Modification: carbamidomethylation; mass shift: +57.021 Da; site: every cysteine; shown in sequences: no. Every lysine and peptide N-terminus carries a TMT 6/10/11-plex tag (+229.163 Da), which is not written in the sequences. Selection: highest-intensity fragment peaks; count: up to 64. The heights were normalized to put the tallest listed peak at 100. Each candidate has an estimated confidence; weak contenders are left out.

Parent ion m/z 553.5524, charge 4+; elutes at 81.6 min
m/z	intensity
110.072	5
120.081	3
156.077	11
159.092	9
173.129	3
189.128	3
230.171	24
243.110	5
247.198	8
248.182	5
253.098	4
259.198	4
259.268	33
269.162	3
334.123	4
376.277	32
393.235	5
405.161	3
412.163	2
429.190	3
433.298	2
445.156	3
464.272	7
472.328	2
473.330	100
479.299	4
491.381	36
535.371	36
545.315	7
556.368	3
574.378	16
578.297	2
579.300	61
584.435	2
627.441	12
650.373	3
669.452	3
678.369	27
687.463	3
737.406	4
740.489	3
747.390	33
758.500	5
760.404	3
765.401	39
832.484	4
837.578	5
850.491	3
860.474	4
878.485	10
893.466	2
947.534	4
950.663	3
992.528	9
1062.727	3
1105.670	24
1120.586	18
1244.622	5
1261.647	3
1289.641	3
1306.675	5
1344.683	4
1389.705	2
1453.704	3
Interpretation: YADVSLNQWM(+15.99)ALTPK
ID confidence: very strong
PTMs: oxidation on M10 | Formula: C95[13C]8H161N21[15N]2O28S | Calculated mass: 2210.1811 Da | Error: -0.3 ppm | Share of listed intensity explained: 64% | Bond coverage: 14 of 14 | Order not fixed by the main ion series: none
Labelled peaks: 376.277 [y1], 473.330 [y2], 574.378 [y3], 687.463 [y4], 758.500 [y5], 393.235 [b1], 464.272 [b2], 579.300 [b3], 678.369 [b4], 765.401 [b5], 878.485 [b6], 992.528 [b7], 1120.586 [b8], 1306.675 [b9], 1453.704 [b10], 556.368 [y3-H2O], 669.452 [y4-H2O], 740.489 [y5-H2O], 747.390 [b5-H2O], 860.474 [b6-H2O], 1289.641 [b9-NH3], 1389.705 [b10-CH4SO], 650.373 [a4], 737.406 [a5], 850.491 [a6], 243.110 [NQ internal], 334.123 [WM(+15.99) internal], 405.161 [WM(+15.99)A internal], 429.190 [NQW internal], 159.092 [immonium W], 230.171 [tag ion]

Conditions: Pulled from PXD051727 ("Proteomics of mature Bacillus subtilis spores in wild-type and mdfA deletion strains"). The biological material was derived from Bacillus subtilis PY79. Digested with trypsin. Note that the instrument was Orbitrap Fusion.